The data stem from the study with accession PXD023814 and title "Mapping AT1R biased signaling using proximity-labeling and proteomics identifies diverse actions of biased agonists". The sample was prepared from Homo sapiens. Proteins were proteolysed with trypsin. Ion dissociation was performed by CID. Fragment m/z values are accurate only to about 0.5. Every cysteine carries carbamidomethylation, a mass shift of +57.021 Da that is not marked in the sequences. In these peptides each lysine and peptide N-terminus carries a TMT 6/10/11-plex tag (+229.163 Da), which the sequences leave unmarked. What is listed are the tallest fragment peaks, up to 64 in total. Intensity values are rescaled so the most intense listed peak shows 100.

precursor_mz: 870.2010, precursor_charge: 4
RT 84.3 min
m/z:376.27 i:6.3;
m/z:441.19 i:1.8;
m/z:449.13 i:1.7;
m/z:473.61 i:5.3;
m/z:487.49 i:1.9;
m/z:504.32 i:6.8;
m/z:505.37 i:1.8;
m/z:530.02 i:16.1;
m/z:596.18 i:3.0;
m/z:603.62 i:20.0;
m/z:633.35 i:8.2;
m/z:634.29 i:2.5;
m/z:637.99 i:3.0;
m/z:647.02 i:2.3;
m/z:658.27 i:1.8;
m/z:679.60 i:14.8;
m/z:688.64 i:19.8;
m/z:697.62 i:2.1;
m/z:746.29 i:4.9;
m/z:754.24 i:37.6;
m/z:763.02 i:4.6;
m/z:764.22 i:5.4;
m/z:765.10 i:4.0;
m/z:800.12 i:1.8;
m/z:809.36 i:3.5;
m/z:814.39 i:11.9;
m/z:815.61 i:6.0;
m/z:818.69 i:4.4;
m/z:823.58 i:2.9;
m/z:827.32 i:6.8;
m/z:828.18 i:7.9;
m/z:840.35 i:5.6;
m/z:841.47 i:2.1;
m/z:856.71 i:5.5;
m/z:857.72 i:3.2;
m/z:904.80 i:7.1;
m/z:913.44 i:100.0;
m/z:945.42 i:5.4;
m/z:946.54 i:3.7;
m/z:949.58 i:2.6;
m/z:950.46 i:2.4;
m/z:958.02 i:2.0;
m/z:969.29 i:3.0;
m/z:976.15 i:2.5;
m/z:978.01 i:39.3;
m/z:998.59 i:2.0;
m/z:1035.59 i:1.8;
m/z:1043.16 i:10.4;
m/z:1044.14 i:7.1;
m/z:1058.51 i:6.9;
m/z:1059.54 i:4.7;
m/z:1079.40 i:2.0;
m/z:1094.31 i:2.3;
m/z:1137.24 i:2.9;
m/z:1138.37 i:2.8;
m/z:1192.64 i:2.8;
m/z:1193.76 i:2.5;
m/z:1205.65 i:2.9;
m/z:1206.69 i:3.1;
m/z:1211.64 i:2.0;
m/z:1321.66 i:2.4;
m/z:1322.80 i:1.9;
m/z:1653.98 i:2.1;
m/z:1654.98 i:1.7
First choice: DELAGVMIFSTMEPEAPDLDLVEIEQK (prob. 99%)
Modified residues: only the fixed ones; Calculated monoisotopic mass: 3476.7712 Da; Bond coverage: 13 of 26; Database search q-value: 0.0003
Labelled peaks: {"y1": 376.27, "y2": 504.32, "y2 isotope": 505.37, "b8^2+": 530.02, "b9^2+": 603.62, "y3": 633.35, "y3 isotope": 634.29, "b4": 658.27, "y4": 746.29, "b6": 814.39, "b13^2+": 827.32, "y14^2+": 913.44, "b7": 945.42, "b7 isotope": 946.54, "b16^2+": 976.15, "y15^2+": 978.01, "y16^2+": 1043.16, "b8": 1058.51, "b8 isotope": 1059.54, "y18^2+": 1137.24, "b9": 1205.65}